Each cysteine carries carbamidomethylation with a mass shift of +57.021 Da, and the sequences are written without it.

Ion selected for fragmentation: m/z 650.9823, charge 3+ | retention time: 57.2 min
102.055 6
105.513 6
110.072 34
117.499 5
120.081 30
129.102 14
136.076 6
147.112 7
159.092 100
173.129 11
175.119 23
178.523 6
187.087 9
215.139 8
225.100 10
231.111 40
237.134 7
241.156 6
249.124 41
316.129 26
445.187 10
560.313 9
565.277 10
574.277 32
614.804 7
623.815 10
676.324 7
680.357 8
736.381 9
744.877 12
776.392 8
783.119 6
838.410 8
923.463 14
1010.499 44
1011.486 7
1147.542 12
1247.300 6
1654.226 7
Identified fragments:
175.119: y1+
560.313: y4+
776.392: y6+
923.463: y7+
1010.499: y8+
1147.542: y9+
574.277: y9++
623.815: y10++
680.357: y11++
744.877: y12++
565.277: y9-H2O++
614.804: y10-H2O++
445.187: b3-H2O+
102.055: a1+
249.124: a2+
225.100: int. HS
237.134: int. VH
316.129: int. WE
110.072: immonium H
120.081: immonium F
159.092: immonium W
Likeliest peptide: EFWEIVHSFTDEQKR [99%]
PTMs: none
Share of listed intensity explained: 73%
From protein: Ubiquitin-protein ligase E3A (UBE3A, Q05086)
Taxon: Homo sapiens
Observed mass: 1949.925 Da
Residues the ladder does not order: E1-W3, T10-D11, E12-K14

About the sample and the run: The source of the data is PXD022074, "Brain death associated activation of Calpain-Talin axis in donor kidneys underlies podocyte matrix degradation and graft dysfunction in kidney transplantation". The sample was taken from Homo sapiens. Recorded for this sample: run type: fraction series; material: kidney cortex biopsy, pooled; fraction: gel slice 08. Digestion enzyme: trypsin. These spectra were measured on Q Exactive HF.